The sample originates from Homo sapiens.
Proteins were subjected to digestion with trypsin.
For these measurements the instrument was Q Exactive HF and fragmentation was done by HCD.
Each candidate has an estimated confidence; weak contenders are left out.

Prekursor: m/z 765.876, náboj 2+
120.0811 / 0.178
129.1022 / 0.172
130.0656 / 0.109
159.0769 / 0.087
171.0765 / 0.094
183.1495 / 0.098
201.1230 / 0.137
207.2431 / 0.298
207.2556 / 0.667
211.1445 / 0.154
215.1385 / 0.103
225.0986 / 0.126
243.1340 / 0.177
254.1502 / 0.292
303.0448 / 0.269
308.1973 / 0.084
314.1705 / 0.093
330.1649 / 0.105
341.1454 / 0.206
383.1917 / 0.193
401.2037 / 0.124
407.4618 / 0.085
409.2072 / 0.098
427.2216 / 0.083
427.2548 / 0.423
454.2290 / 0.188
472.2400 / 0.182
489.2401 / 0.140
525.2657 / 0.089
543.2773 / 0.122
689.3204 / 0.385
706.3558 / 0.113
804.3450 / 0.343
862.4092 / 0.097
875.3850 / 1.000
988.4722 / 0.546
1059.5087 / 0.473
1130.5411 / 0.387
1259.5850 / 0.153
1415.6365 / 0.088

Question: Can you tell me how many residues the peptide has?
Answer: The peptide has 15 residues.

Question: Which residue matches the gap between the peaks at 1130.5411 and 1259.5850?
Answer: The residue matching the gap of 129.0439 is glutamate (E), residue mass 129.0426.

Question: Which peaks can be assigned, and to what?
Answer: 159.0769 b2 | 201.1230 int SL | 215.1385 int LE-CO | 243.1340 int LE | 254.1502 b3-H2O | 314.1705 int LEA | 330.1649 int SLE | 383.1917 b4-H2O | 401.2037 b4 | 454.2290 b5-H2O | 472.2400 b5 | 489.2401 y4 | 525.2657 b6-H2O | 543.2773 b6 | 689.3204 y6 | 804.3450 y7 | 875.3850 y8 | 988.4722 y9 | 1059.5087 y10 | 1130.5411 y11 | 1259.5850 y12

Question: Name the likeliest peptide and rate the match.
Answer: ASLEAAIADAEQRGE [confident, 99%]

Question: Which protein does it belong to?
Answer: Keratin, type II cytoskeletal 8 (KRT8, P05787), residues 329 to 343.

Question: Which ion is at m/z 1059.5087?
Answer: The peak at m/z 1059.5087 comes from y10, that is, the last 10 residues (AIADAEQRGE), charge 1+.

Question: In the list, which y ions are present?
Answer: y4, y6, y7, y8, y9, y10, y11 and y12.

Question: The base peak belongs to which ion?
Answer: The ion observed at m/z 875.3850 is y8. It represents the last 8 residues (ADAEQRGE), charge 1+.